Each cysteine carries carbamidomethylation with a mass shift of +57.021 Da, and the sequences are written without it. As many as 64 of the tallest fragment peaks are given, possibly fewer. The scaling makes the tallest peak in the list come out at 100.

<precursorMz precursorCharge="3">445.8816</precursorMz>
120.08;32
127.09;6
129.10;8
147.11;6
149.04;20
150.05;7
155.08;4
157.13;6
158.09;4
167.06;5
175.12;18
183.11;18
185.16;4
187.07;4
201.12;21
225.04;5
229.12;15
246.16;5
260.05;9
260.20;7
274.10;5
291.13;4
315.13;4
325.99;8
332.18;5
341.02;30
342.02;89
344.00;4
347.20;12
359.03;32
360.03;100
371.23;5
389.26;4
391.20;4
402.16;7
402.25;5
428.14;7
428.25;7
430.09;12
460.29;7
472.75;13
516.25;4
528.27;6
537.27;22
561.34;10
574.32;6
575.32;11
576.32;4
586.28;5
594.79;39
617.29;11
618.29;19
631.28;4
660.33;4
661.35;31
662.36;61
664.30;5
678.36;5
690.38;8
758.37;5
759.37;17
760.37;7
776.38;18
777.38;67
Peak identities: 175.12 is y1, 402.25 is y3, 660.33 is y5, 472.75 is y7++, 537.27 is y8++, 594.79 is y9++, 158.09 is y1-NH3, 528.27 is y8-H2O++, 586.28 is y9-NH3++, 120.08 is immonium F
What it could be: {"FDEQREEVQR": "almost certain"}
Monoisotopic mass: 1334.6215 Da
Mass error: +1.1 ppm
Intensity explained: 16%
Taxon: Mycobacterium tuberculosis
Observed mass: 1334.623 Da

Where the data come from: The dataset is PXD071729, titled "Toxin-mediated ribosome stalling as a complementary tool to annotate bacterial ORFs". The biological material was derived from Mycobacterium tuberculosis H37Rv. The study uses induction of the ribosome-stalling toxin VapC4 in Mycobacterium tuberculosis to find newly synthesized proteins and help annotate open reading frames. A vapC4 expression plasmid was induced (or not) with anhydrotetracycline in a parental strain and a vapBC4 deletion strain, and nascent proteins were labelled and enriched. The proteins were cleaved with trypsin. Run on Orbitrap Eclipse.